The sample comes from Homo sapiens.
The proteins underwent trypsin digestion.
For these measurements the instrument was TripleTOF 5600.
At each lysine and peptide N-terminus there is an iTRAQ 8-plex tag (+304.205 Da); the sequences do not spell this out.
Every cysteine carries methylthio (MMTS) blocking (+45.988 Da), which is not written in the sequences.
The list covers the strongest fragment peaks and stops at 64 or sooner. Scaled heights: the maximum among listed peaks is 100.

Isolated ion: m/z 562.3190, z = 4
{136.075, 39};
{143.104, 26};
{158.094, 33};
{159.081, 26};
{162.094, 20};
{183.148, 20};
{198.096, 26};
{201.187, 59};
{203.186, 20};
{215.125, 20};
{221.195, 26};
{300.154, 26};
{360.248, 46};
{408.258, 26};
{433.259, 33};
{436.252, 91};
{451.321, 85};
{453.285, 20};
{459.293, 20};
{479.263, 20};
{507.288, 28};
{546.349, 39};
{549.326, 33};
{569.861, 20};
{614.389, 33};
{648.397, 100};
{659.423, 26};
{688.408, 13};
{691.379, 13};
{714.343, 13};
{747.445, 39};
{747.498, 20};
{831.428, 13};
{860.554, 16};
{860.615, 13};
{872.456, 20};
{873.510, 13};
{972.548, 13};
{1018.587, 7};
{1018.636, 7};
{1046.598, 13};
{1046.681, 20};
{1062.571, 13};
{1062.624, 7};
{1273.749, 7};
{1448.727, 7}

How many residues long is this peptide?
15 residues.

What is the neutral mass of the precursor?
Evaluating 4 × (m/z − 1.00728) gives 2245.247 Da.

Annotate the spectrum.
136.075	imm Y
300.154	int. LGE
408.258	a1
436.252	b1
451.321	y1
614.389	y2
648.397	b3
860.554	b5
872.456	y4
1273.749	b10

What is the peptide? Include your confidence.
MIVVLGEIGGTEEYK (very high)

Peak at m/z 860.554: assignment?
At m/z 860.554: b5, corresponding to the first 5 residues (MIVVL), charge 1+.

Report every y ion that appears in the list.
y1, y2 and y4.

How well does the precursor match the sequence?
The calculated value is m/z 562.3195, and the resulting error is -0.9 ppm.

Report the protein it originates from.
ATP-citrate synthase (ACLY, P53396), residues 712 to 726.